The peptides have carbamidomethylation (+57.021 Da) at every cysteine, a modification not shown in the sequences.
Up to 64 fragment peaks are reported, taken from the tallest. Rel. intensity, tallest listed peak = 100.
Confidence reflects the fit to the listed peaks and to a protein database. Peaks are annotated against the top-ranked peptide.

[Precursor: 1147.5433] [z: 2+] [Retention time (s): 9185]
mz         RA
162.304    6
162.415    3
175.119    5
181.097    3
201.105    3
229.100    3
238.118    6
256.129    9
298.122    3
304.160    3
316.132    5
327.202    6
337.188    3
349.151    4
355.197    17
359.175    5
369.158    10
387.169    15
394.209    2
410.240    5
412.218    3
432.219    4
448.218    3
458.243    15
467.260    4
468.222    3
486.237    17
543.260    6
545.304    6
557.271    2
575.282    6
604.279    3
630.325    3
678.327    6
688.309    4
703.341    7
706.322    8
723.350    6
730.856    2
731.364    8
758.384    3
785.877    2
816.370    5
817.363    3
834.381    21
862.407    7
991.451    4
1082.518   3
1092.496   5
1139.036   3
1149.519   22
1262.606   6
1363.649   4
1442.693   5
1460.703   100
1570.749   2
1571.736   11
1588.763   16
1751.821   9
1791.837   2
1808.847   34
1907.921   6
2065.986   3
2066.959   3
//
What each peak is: 175.12: y1 +R | 304.16: y2 +E | 432.22: y3 +Q | 545.30: y4 +L | 731.36: y6 +GE | 862.41: y7 +M | 991.45: y8 +E | 1092.50: y9 +T | 1149.52: y10 +G | 1262.61: y11 +L | 1363.65: y12 +T | 1460.70: y13 +P | 730.86: y13(2+) | 1588.76: y14 +Q | 1751.82: y15 +Y | 1808.85: y16 +G | 1907.92: y17 +V | 2065.99: y19 +SA | 229.10: b2 +MP | 316.13: b3 +S | 387.17: b4 +A | 486.24: b5 +V | 543.26: b6 +G | 706.32: b7 +Y | 834.38: b8 +Q | 1442.69: y13-H2O | 1570.75: y14-H2O | 1571.74: y14-NH3 | 785.88: y14-H2O(2+) | 298.12: b3-H2O | 369.16: b4-H2O | 468.22: b5-H2O | 688.31: b7-H2O | 816.37: b8-H2O | 201.11: a2 | 359.18: a4 | 458.24: a5 | 678.33: a7 | 1139.04: precursor-NH3(2+) | 238.12: internal PSA-H2O | 256.13: internal PSA | 349.15: internal GYQ | 355.20: internal PSAV | 412.22: internal PSAVG | 448.22: internal VGYQ | 575.28: internal PSAVGY
Top candidate: MPSAVGYQPTLGTEMGELQER (prob. 0.99)
Modifications: none
Theoretical neutral mass: 2293.0719 Da
Bonds covered: 18 of 20
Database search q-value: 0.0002

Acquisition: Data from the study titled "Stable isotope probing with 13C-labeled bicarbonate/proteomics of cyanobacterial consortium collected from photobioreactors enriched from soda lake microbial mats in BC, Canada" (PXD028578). The sample was prepared from Phormidium sp. OSCR. Enzyme used for proteolysis: trypsin. The mass spectrometer used was Q Exactive, with HCD as the fragmentation method.